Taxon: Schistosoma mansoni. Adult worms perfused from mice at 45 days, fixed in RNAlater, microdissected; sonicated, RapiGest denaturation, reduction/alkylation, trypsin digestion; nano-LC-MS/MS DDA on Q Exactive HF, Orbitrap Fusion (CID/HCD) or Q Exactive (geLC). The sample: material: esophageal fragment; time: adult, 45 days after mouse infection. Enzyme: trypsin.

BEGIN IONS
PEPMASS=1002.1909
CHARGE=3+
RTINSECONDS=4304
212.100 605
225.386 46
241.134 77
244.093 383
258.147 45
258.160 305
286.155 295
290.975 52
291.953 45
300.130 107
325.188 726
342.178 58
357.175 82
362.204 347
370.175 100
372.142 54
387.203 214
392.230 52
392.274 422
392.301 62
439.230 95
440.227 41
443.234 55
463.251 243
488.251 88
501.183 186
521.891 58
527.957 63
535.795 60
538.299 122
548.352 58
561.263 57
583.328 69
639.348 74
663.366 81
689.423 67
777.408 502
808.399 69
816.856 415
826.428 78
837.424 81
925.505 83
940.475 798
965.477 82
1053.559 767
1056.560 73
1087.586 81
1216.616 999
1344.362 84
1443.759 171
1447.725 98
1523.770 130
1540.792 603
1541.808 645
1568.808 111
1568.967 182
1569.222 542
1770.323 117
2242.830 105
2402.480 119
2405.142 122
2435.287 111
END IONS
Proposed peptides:
1. WVTPVQNVQNGQLPNLYLYNSLTSQK (0.90)
PTMs: none | Molecular formula: C136H210N36O41 | Calculated mass: 3003.5454 Da | Mass error: +1.8 ppm | Explained intensity: 60% | Backbone bonds with an ion: 12 of 25 | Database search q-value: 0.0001 | Observed mass: 3003.551 Da
Fragment ions: y2-17 258.147; a2 258.160; b2 286.155; internal QNG 300.130; internal PVQ 325.188; internal VQN 342.178; y3 362.204; b3 387.203; internal PVQN 439.230; y4 463.251; internal PNLY 488.251; internal PVQNV 538.299; b5 583.328; y6 663.366; y7 777.408; b7-17 808.399; y8 940.475; y9 1053.559; y10 1216.616; y12 1443.759; b13-17 1447.725; y13-17 1523.770; y13 1540.792; y13 13C 1541.808